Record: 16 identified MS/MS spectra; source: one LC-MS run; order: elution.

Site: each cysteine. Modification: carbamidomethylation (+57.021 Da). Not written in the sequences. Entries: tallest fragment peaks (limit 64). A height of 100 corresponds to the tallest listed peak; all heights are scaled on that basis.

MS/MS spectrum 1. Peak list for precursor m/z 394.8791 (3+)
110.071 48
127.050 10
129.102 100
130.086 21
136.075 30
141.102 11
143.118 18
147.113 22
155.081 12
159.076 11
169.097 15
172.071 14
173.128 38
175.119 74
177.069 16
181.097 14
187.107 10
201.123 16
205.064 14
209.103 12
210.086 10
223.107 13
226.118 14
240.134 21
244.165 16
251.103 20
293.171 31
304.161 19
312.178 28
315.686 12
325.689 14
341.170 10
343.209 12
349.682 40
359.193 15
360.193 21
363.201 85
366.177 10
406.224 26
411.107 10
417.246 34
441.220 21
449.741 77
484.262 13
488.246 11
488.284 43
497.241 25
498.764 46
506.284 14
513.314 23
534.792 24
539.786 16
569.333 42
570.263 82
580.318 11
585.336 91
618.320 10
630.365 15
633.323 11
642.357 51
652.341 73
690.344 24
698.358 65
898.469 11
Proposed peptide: NGLSLKEEHR (very high, 99%)
Calculated monoisotopic mass: 1181.6153 Da; Intensity explained: 30%; Cleavages seen: 9 of 9; Order not fixed by the main ion series: none
Interpreted peaks:
  110.07 imm H
  172.07 b2+
  175.12 y1+
  312.18 y2+
  341.17 y5-NH3++
  349.68 y5++
  406.22 y6++
  441.22 y3+
  449.74 y7++
  506.28 y8++
  534.79 y9++
  570.26 y4+
  698.36 y5+
  898.47 y7+

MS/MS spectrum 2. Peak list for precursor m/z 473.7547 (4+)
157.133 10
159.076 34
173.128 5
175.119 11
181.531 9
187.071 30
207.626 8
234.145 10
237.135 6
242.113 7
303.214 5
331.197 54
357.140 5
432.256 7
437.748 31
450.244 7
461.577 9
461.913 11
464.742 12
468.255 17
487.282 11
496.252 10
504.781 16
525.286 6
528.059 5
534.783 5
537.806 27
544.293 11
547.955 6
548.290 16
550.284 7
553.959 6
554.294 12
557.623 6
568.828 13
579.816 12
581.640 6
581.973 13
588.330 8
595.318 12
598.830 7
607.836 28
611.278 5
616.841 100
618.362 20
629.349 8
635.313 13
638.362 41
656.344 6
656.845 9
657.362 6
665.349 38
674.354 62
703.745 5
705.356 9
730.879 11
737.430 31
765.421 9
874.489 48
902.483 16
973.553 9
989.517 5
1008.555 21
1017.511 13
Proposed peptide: VRTDYVVRPSTGEEKR (high, 90%)
Calculated monoisotopic mass: 1890.9912 Da; Intensity explained: 7%; Cleavages seen: 5 of 15; Order not fixed by the main ion series: V1-Y5, V7-E13
Interpreted peaks:
  175.12 y1+
  207.63 y3-H2O++
  303.21 y2+
  432.26 y3+
  579.82 y10++
  629.35 y11++
  635.31 b5+
  730.88 b13++

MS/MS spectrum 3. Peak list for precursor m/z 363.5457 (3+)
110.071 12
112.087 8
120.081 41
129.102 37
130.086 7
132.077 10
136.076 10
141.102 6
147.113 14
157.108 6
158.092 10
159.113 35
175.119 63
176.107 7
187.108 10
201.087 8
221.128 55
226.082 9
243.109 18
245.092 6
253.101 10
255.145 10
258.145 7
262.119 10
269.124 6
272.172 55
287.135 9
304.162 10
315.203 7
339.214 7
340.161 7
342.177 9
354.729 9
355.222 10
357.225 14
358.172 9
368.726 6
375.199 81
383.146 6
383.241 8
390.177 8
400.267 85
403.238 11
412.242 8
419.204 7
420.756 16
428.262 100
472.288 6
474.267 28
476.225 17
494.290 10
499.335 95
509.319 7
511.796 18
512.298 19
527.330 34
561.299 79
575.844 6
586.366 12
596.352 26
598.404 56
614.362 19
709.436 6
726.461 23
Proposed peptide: TFNQVVKPR (very high, 99%)
Calculated monoisotopic mass: 1087.6138 Da; Intensity explained: 45%; Cleavages seen: 8 of 8; Order not fixed by the main ion series: none
Interpreted peaks:
  112.09 imm R-NH3
  120.08 imm F
  157.11 y1-H2O+
  158.09 y1-NH3+
  175.12 y1+
  221.13 a2+
  243.11 int. NQ
  255.15 y2-NH3+
  262.12 int. FN
  272.17 y2+
  342.18 int. NQV
  355.22 y6-NH3++
  383.24 y3-NH3+
  390.18 int. FNQ
  400.27 y3+
  412.24 y7-NH3++
  420.76 y7++
  494.29 y8++
  499.34 y4+
  598.40 y5+
  709.44 y6-NH3+
  726.46 y6+
Likely co-fragmented peptide: RISAVSVAER (3+, m/z 363.21): y2+ 304.16, b3+ 357.23, y3+ 375.20, b4+ 428.26, y4+ 474.27, b5+ 527.33, y5+ 561.30, b6+ 614.36

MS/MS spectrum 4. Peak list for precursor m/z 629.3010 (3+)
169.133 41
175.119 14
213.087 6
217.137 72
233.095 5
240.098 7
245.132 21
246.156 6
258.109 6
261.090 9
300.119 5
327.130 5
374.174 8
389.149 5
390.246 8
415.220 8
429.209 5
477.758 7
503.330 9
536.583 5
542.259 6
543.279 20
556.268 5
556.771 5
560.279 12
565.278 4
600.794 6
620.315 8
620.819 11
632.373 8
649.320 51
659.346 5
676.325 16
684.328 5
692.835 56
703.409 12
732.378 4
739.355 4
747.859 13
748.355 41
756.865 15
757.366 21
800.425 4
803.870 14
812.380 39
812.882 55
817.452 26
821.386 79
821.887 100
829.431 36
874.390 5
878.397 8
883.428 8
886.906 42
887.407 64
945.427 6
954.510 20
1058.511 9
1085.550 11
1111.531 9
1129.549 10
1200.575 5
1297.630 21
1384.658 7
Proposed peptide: IMEQSPDMHNAEISKR (very high, 99%)
Calculated monoisotopic mass: 1884.8822 Da; Intensity explained: 79%; Cleavages seen: 14 of 15; Order not fixed by the main ion series: S14-K15
Interpreted peaks:
  175.12 y1+
  213.09 int. PD
  217.14 a2+
  233.10 int. ME-CO
  240.10 int. EQ-H2O
  245.13 b2+
  258.11 int. EQ
  261.09 int. ME
  300.12 int. SPD
  374.17 b3+
  389.15 int. MEQ
  390.25 y3+
  477.76 y8++
  503.33 y4+
  543.28 y9++
  600.79 y10++
  632.37 y5+
  649.32 y11++
  684.33 y12-NH3++
  692.84 y12++
  703.41 y6+
  747.86 y13-H2O++
  748.36 y13-NH3++
  756.87 y13++
  757.37 y13++ isotope
  800.43 y7-NH3+
  812.38 y14-H2O++
  812.88 y14-H2O++ isotope
  817.45 y7+
  821.39 y14++
  821.89 y14++ isotope
  878.40 y15-NH3++
  886.91 y15++
  887.41 y15++ isotope
  954.51 y8+
  1085.55 y9+
  1200.58 y10+
  1297.63 y11+
  1384.66 y12+

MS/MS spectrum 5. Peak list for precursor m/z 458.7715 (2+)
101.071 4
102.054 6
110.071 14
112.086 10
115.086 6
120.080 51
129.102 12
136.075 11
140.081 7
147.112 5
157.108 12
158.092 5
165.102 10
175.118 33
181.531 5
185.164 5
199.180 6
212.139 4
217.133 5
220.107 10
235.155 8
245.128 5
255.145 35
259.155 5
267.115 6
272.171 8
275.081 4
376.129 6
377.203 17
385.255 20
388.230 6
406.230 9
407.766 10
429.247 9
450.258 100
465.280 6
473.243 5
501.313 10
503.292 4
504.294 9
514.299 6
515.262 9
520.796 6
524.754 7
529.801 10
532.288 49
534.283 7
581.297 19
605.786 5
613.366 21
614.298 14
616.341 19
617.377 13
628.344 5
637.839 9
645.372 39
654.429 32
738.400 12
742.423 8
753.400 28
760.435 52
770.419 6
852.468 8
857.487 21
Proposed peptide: RFVEIPR (very high, 99%)
Calculated monoisotopic mass: 915.5290 Da; Intensity explained: 54%; Cleavages seen: 6 of 6; Order not fixed by the main ion series: none
Interpreted peaks:
  102.05 imm E
  112.09 imm R-NH3
  120.08 imm F
  157.11 y1-H2O+
  158.09 y1-NH3+
  175.12 y1+
  255.15 y2-NH3+
  272.17 y2+
  385.26 y3+
  450.26 precursor-NH3++
  504.29 a4+
  514.30 y4+
  515.26 b4-NH3+
  532.29 b4+
  613.37 y5+
  617.38 a5+
  628.34 b5-NH3+
  645.37 b5+
  742.42 b6+
  760.44 y6+
Likely co-fragmented peptide: FCNTVHDIVNR (3+, m/z 458.89): y3+ 388.23, y4+ 501.31, y5+ 616.34, y6+ 753.40, y7+ 852.47

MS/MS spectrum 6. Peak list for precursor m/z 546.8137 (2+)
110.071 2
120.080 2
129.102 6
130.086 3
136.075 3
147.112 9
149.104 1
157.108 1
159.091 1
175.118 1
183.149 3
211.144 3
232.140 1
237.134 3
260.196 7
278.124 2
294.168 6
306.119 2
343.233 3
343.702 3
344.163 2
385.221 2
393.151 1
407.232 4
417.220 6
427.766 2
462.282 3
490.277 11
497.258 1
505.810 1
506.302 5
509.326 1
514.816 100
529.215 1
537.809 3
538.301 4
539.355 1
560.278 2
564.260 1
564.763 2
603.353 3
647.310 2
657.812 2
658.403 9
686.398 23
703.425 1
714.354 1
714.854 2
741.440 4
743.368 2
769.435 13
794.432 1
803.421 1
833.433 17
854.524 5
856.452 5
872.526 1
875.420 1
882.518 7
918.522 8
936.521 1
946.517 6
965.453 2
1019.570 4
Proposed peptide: RIGYPVM[+15.9949]IK (very high, 99%)
Calculated monoisotopic mass: 1091.6161 Da; Intensity explained: 79%; Cleavages seen: 6 of 8; Order not fixed by the main ion series: I2-Y4
Interpreted peaks:
  129.10 y1-H2O+
  130.09 y1-NH3+
  136.08 imm Y
  147.11 y1+
  260.20 y2+
  294.17 b5++
  343.23 y3-CH4SO+
  343.70 b6++
  344.16 int. PVM[+15.9949]
  407.23 y3+
  417.22 b7++
  462.28 a4+
  490.28 b4+
  506.30 y4+
  514.82 precursor-CH4SO++
  537.81 precursor-H2O++
  538.30 precursor-NH3++
  539.36 y5-CH4SO+
  603.35 y5+
  658.40 a6+
  686.40 b6+
  769.44 b7-CH4SO+
  833.43 b7+
  872.53 y8-CH4SO+
  882.52 b8-CH4SO+
  918.52 a8+
  936.52 y8+
  946.52 b8+

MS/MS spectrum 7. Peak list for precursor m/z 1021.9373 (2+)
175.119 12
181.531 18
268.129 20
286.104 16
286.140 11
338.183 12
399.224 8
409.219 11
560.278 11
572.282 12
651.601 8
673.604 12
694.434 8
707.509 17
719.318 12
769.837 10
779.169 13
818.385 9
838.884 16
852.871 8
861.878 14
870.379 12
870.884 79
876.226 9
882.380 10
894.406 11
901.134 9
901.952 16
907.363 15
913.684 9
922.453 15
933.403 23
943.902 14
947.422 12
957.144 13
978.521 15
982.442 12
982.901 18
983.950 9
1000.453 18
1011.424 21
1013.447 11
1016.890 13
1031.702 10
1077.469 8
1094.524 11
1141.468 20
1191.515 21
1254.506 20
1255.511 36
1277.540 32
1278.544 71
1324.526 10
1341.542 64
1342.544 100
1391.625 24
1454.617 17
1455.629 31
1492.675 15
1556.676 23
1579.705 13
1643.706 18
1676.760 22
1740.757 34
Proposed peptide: SSEPSTLSNEEYM[+15.9949]YAYR (very high, 99%)
Calculated monoisotopic mass: 2041.8575 Da; Intensity explained: 34%; Cleavages seen: 11 of 16; Order not fixed by the main ion series: S1-E3, P4-T6, N9-E10
Interpreted peaks:
  175.12 y1+
  268.13 int. PST-H2O
  286.10 b3-H2O+
  286.14 int. PST
  338.18 y2+
  399.22 int. PSTL
  409.22 y3+
  572.28 y4+
  719.32 y5+
  818.39 y6-CH4SO+
  870.38 y14++
  882.38 y6+
  947.42 y7-CH4SO+
  1011.42 y7+
  1254.51 y9+
  1277.54 y10-CH4SO+
  1324.53 y10-NH3+
  1341.54 y10+
  1342.54 y10+ isotope
  1454.62 y11+

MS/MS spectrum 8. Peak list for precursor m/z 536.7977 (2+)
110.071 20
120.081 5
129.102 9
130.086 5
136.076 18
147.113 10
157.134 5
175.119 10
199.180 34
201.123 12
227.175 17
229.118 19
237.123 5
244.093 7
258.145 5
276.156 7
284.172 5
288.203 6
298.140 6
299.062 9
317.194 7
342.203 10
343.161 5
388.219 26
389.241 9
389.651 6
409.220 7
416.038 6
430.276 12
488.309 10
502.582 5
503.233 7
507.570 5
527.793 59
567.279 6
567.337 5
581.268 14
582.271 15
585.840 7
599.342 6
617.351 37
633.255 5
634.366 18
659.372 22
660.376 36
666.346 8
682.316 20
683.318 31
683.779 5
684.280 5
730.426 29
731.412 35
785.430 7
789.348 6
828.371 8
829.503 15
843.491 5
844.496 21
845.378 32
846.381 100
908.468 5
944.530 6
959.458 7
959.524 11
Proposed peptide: QDVIEVIEK (very high, 99%)
Calculated monoisotopic mass: 1071.5812 Da; Intensity explained: 24%; Cleavages seen: 8 of 8; Order not fixed by the main ion series: none
Interpreted peaks:
  129.10 y1-H2O+
  130.09 y1-NH3+
  147.11 y1+
  244.09 b2+
  258.15 y2-H2O+
  276.16 y2+
  342.20 int. VIE
  343.16 b3+
  389.24 y3+
  488.31 y4+
  527.79 precursor-H2O++
  567.28 b5-H2O+
  599.34 y5-H2O+
  617.35 y5+
  666.35 b6-H2O+
  829.50 y7+
  908.47 b8-H2O+
  944.53 y8+
Likely co-fragmented peptide: LLYTGDFSR (2+, m/z 536.28): y1+ 175.12, b2+ 227.18, y3+ 409.22, y5+ 581.27, y6+ 682.32, y7+ 845.38

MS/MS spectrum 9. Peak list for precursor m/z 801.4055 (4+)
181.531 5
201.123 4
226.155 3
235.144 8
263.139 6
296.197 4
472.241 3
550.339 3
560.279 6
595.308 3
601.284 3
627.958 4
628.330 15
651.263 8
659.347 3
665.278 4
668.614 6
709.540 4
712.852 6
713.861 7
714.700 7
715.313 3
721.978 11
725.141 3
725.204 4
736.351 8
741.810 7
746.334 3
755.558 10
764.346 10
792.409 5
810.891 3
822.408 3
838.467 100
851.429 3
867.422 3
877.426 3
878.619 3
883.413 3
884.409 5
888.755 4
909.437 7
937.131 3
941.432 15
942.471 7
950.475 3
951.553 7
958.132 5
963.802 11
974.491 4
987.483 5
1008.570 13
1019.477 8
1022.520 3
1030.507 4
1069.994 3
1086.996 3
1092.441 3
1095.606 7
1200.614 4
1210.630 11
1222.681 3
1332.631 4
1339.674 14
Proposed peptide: LSIPKPNLNSTGVNM[+15.9949]M[+15.9949]SSVHLQQNNYGVK (high, 90%)
Calculated monoisotopic mass: 3201.5911 Da; Intensity explained: 21%; Cleavages seen: 13 of 28; Order not fixed by the main ion series: P4-K5, P6-S10, M16-V19, H20-L21, Q23-K29
Interpreted peaks:
  201.12 b2+
  296.20 b3-H2O+
  627.96 y16+++
  810.89 y14++
  822.41 y7+
  884.41 y15++
  888.76 y24+++
  909.44 y16-CH4SO++
  941.43 y16++
  950.48 y8+
  963.80 y26+++
  987.48 y18-CH4SO++
  1019.48 y18++
  1030.51 y28+++
  1069.99 y19++
  1200.61 y10+
  1222.68 b12+
  1332.63 y24++

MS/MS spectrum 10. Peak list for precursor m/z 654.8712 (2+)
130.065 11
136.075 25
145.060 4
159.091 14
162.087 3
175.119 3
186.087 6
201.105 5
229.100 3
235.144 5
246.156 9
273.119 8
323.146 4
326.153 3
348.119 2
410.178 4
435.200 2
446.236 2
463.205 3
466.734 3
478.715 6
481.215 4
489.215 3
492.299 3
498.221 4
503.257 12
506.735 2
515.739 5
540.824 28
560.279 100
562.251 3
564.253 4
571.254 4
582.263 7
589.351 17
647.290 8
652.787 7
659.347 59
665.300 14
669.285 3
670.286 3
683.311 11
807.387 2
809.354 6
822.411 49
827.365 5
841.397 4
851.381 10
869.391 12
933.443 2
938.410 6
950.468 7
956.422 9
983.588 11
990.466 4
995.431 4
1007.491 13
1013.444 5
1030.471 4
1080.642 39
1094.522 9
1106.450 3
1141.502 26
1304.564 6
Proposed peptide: MPPPTILSTVPR (high, 90%)
Calculated monoisotopic mass: 1307.7271 Da; Intensity explained: 17%; Cleavages seen: 4 of 11; Order not fixed by the main ion series: P4-P11
Interpreted peaks:
  175.12 y1+
  201.11 a2+
  229.10 b2+
  326.15 b3+
  492.30 y9++
  540.82 y10++
  589.35 y11++
  983.59 y9+
  1080.64 y10+
Likely co-fragmented peptide: NAHSATTWSGQYVGGAEAR (3+, m/z 654.97): b2+ 186.09, y2+ 246.16, b3+ 323.15, b4+ 410.18, y4+ 446.24, b5+ 481.22, y5+ 503.26, y6+ 560.28, b6+ 582.26, y7+ 659.35, b7+ 683.31, y8+ 822.41, b8+ 869.39, y9+ 950.47, b9+ 956.42, y10+ 1007.49, b10+ 1013.44, y11+ 1094.52, b11+ 1141.50, b12+ 1304.56

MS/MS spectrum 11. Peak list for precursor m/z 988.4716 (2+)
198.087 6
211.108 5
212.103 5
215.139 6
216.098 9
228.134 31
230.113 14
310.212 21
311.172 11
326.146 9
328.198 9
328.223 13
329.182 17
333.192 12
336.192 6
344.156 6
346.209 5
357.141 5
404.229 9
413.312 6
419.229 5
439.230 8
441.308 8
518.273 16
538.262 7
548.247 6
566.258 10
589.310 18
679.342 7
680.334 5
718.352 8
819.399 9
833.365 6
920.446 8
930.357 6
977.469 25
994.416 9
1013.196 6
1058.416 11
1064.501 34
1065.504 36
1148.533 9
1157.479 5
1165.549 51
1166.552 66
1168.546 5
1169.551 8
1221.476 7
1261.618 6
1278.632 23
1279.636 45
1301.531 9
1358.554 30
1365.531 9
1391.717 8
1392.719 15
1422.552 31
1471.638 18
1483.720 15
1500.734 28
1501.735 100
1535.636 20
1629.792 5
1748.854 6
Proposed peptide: ITLIIGGSYGAGNYGM[+15.9949]CGR (high, 90%)
Calculated monoisotopic mass: 1974.9292 Da; Intensity explained: 21%; Cleavages seen: 8 of 18; Order not fixed by the main ion series: I1-T2, G7-S8, G10-A11, G12-R19
Interpreted peaks:
  215.14 b2+
  310.21 b3-H2O+
  328.22 b3+
  413.31 a4+
  441.31 b4+
  930.36 y8+
  994.42 y10-CH4SO+
  1058.42 y10+
  1157.48 y11-CH4SO+
  1221.48 y11+
  1301.53 y13-CH4SO+
  1358.55 y14-CH4SO+
  1365.53 y13+
  1422.55 y14+
  1471.64 y15-CH4SO+
  1535.64 y15+

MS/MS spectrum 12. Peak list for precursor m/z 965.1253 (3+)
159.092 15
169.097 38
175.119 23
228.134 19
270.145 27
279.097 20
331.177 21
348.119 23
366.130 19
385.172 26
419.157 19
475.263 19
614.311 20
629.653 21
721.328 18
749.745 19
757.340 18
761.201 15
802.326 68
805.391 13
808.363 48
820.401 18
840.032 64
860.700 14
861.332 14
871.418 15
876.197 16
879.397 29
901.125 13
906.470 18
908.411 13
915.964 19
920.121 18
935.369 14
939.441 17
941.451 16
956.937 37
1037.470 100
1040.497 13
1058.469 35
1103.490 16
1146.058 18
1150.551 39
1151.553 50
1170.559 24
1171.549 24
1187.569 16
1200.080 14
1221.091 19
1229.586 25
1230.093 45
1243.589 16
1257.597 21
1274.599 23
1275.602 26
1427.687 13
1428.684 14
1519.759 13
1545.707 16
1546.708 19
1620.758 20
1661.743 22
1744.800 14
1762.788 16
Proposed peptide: GHTDNITSLTFSPDSGLIASASMDNSVR (high, 90%)
Calculated monoisotopic mass: 2892.3560 Da; Intensity explained: 27%; Cleavages seen: 10 of 27; Order not fixed by the main ion series: G1-T10, P13-L17, A19-S20, M23-D24, N25-V27
Interpreted peaks:
  175.12 y1+
  475.26 y4+
  721.33 y6+
  808.36 y7+
  879.40 y8+
  1037.47 y10+
  1040.50 b10+
  1150.55 y11+
  1151.55 y11+ isotope
  1187.57 b11+
  1274.60 b12+
  1275.60 b12+ isotope

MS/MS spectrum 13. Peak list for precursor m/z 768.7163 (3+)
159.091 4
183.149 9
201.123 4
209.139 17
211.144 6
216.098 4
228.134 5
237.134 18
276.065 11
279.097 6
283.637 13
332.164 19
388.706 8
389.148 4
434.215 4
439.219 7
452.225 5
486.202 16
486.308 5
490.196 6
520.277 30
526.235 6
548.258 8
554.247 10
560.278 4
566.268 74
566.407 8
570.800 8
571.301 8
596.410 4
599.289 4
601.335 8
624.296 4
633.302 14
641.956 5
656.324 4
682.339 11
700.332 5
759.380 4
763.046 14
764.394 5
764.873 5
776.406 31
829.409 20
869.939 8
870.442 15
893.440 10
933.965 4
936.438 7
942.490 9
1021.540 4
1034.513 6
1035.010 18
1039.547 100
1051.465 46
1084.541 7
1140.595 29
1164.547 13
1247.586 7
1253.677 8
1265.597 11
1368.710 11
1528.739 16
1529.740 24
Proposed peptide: HVNTNPLCDLTPIFKDYEK (very high, 99%)
Calculated monoisotopic mass: 2303.1256 Da; Intensity explained: 90%; Cleavages seen: 14 of 18; Order not fixed by the main ion series: H1-V2, N3-T4, Y17-K19
Interpreted peaks:
  183.15 int. PL-CO
  209.14 a2+
  211.14 int. PL
  216.10 int. NT
  237.13 b2+
  276.07 int. CD
  279.10 int. DY
  283.64 b5++
  332.16 b6++
  388.71 b7++
  389.15 int. LCD
  434.22 b4-H2O+
  439.22 y3+
  452.23 b4+
  486.20 int. PLCD
  486.31 int. PIFK
  490.20 int. CDLT
  520.28 y8++
  526.24 b9++
  548.26 b5-H2O+
  554.25 y4+
  566.27 b5+
  570.80 y9++
  571.30 y9++ isotope
  599.29 int. PLCDL
  601.34 int. PIFKD
  624.30 b11-H2O++
  633.30 b11++
  682.34 y5+
  700.33 int. PLCDLT
  759.38 b7-NH3+
  763.05 precursor-NH3+++
  764.39 int. PIFKDY
  764.87 y12++
  776.41 b7+
  829.41 y6+
  869.94 y14++
  870.44 y14++ isotope
  936.44 b8+
  942.49 y7+
  1021.54 y8-H2O+
  1034.51 y17++
  1039.55 y8+
  1051.47 b9+
  1140.60 y9+
  1164.55 b10+
  1247.59 b11-H2O+
  1253.68 y10+
  1265.60 b11+
  1368.71 y11+
  1528.74 y12+
  1529.74 y12+ isotope

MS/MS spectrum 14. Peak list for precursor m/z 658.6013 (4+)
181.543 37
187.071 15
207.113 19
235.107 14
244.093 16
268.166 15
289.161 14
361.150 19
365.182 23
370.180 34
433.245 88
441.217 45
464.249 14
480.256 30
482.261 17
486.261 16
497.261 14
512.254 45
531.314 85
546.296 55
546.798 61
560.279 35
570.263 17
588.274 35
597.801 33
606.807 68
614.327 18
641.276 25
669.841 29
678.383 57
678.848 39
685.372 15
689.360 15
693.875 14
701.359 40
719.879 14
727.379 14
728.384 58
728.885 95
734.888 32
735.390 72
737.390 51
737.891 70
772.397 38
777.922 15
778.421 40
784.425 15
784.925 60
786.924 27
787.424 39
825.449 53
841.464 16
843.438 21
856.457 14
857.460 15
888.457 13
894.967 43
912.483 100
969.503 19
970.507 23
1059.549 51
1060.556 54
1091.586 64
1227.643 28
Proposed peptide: HSSSSKPPLAVPPTSVFSFFPSLSK (high, 90%)
Calculated monoisotopic mass: 2630.3744 Da; Intensity explained: 47%; Cleavages seen: 8 of 24; Order not fixed by the main ion series: H1-V11, P12-T14, P21-K25
Interpreted peaks:
  268.17 int. AVP
  482.26 int. PPTSV
  531.31 y5+
  546.30 b11++
  546.80 b11++ isotope
  614.33 y11-H2O++
  678.38 y6+
  693.88 b14++
  728.38 b15-H2O++
  728.89 b15-H2O++ isotope
  737.39 b15++
  737.89 b15++ isotope
  777.92 b16-H2O++
  786.92 b16++
  787.42 b16++ isotope
  825.45 y7+
  894.97 b18-H2O++
  912.48 y8+
  1059.55 y9+
  1060.56 y9+ isotope
  1091.59 b11+
  1227.64 y11-H2O+

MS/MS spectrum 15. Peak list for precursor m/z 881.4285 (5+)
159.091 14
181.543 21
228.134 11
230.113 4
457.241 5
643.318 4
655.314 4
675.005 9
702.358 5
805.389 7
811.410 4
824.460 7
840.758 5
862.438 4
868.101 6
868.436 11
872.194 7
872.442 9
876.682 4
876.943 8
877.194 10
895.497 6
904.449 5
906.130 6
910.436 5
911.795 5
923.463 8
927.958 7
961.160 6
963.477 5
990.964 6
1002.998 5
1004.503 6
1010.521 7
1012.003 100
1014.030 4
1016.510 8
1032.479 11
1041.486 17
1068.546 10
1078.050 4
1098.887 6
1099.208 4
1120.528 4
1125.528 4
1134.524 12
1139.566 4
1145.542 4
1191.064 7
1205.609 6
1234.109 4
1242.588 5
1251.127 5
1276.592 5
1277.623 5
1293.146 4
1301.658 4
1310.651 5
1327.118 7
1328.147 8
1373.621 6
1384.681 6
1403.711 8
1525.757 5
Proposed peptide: DKQVLLHWGYYPDSYDTWIPASEIEASVEDAPTPEKPR (high, 90%)
Calculated monoisotopic mass: 4402.1070 Da; Intensity explained: 51%; Cleavages seen: 12 of 37; Order not fixed by the main ion series: D1-Y11, P12-D16, S22-I24, E25-V28, P32-R38
Interpreted peaks:
  159.09 imm W
  228.13 int. QV
  675.01 y19+++
  702.36 b11++
  811.41 y15-NH3++
  824.46 y7+
  895.50 y8+
  927.96 y17++
  963.48 y18++
  990.96 b16++
  1003.00 y19-H2O++
  1010.52 y9+
  1012.00 y19++
  1032.48 b17-H2O++
  1041.49 b17++
  1068.55 y20++
  1125.53 b18-H2O++
  1134.52 b18++
  1139.57 y10+
  1191.06 b19++
  1403.71 b11+
  1525.76 y14+

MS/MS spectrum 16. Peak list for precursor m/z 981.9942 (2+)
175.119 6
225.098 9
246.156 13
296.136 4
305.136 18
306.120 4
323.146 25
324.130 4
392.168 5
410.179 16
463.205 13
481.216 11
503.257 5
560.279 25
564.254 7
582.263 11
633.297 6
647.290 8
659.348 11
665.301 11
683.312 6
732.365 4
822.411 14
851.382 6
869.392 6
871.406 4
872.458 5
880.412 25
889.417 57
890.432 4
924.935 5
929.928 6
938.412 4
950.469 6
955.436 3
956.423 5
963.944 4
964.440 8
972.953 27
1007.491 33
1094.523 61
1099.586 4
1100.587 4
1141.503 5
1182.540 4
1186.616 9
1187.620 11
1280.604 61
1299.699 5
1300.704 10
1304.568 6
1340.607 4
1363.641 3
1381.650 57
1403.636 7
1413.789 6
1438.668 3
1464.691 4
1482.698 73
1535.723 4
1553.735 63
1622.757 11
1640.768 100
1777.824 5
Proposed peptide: KEIQGFLDCAARAQEAR (high, 90%)
Calculated monoisotopic mass: 1961.9741 Da; Intensity explained: 3%; Cleavages seen: 4 of 16; Order not fixed by the main ion series: K1-Q4, G5-A13, Q14-E15
Interpreted peaks:
  175.12 y1+
  246.16 y2+
  503.26 y4+
  1464.69 y13+
Likely co-fragmented peptide: NAHSATTWSGQYVGGAEAR (2+, m/z 981.96): b3+ 323.15, b4+ 410.18, b5+ 481.22, y6+ 560.28, b6+ 582.26, y7+ 659.35, b7+ 683.31, y8+ 822.41, b8+ 869.39, y9+ 950.47, b9+ 956.42, y10+ 1007.49, y11+ 1094.52, b11+ 1141.50, y12+ 1280.60, b12+ 1304.57, y13+ 1381.65, b13+ 1403.64, y14+ 1482.70, y15+ 1553.74, y16+ 1640.77, y17+ 1777.82

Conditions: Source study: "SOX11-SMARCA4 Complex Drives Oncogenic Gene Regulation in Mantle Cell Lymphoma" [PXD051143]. The biological source of the sample is Homo sapiens. Sample conditions: strain: JVM2; material: nuclear protein extract; genotype: BioID2-SOX11 fusion; treatment: doxycycline 0.1 ug/mL and biotin 50 uM; time: 24 h; extract: streptavidin pull-down of biotinylated proteins. The digesting enzyme was trypsin. Instrument = Orbitrap Fusion Lumos; fragmentation = HCD.